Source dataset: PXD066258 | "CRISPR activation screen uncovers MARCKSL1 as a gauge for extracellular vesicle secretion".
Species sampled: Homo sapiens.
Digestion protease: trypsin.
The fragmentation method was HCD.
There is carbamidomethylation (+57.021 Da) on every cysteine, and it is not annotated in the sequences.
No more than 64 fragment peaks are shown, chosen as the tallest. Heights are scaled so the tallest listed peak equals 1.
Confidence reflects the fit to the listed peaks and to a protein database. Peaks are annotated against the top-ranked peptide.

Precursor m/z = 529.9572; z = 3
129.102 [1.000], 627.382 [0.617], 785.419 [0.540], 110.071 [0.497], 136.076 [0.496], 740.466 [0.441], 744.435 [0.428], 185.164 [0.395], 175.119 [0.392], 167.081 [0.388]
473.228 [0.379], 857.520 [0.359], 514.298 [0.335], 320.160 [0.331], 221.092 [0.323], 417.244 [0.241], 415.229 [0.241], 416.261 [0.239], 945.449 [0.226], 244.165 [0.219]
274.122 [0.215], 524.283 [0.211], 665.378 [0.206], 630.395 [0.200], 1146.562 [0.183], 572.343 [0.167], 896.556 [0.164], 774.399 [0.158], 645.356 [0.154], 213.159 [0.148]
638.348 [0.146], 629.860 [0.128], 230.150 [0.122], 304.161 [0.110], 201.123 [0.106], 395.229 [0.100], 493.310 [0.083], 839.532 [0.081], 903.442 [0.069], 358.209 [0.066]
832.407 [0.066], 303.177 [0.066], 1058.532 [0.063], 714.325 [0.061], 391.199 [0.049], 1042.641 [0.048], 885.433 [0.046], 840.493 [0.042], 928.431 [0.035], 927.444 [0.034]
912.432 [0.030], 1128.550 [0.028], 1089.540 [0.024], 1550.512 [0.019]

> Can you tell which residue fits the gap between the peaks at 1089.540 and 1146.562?
For a gap of 57.022, the match is glycine (G), with residue mass 57.021.

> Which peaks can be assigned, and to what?
y1 (175.119), y2 (304.161), y3 (417.244), y5 (645.356), y6 (774.399), y7 (903.442), y9 (1089.540), y10 (1146.562), b2 (213.159), b10 (1058.532), y7-18 (885.433), y10-18 (1128.550), a2 (185.164), parent-17^3+ (524.283)

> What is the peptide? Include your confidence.
LVTKGSVEEDILER (near certain)

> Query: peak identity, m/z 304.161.
At m/z 304.161 the ion is y2, which denotes the last 2 residues (ER), charge 1+.

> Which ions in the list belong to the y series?
y1, y2, y3, y5, y6, y7, y9 and y10.

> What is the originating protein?
Chromodomain-helicase-DNA-binding protein 1 (CHD1, O14646), residues 912 to 925.

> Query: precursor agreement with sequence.
With a calculated m/z of 529.9578, the error comes to -1.1 ppm.